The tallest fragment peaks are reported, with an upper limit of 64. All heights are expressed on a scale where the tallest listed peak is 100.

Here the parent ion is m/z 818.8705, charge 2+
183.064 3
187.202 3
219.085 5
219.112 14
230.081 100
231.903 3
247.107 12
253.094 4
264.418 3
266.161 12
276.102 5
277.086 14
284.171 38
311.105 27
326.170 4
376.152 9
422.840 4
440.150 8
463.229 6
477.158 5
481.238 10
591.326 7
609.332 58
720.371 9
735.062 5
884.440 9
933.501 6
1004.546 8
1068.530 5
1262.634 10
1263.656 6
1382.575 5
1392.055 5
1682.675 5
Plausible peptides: {"YM[+15.9949]EEAIM[+15.9949]QPLDHK": "confident"}
PTMs: oxidation on M2 and oxidation on M7
Chemical formula: C70H109N17O24S2
Calculated mass: 1635.7273 Da
Share of listed intensity explained: 50%
Bonds covered: 6 of 12
Source protein: 6-pyruvoyl tetrahydrobiopterin synthase (PTS, Q03393)
Taxon: Homo sapiens
Neutral mass: 1635.726 Da
Annotated peaks:
609.332: y5
284.171: y2
311.105: b2
266.161: y2-H2O
247.107: b2-CH4SO
1262.634: y11-CH4SO
884.440: y7
720.371: y6-NH3
1004.546: y9-CH4SO
440.150: b3
591.326: y5-H2O
463.229: int(PLDH)
1068.530: y9
326.170: int(PLD)

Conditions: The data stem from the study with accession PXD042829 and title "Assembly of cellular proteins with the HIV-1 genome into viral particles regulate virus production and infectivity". The sample was taken from Homo sapiens. ivRIC and PURA/B IP eluates by SP3, Rev IP by FASP, SupT1 lysates by urea digestion; TCEP/CAA, trypsin; nanoLC C18 (30 or 60 min gradient) on Q Exactive, DDA top10 HCD; MaxQuant LFQ/iBAQ. Conditions of this sample: strain: SupT1; material: Flag immunoprecipitate from cell lysate. The protease used was trypsin. Instrument = Q Exactive. Processing: isotope clusters collapsed and converted to charge 1; other peaks left as measured.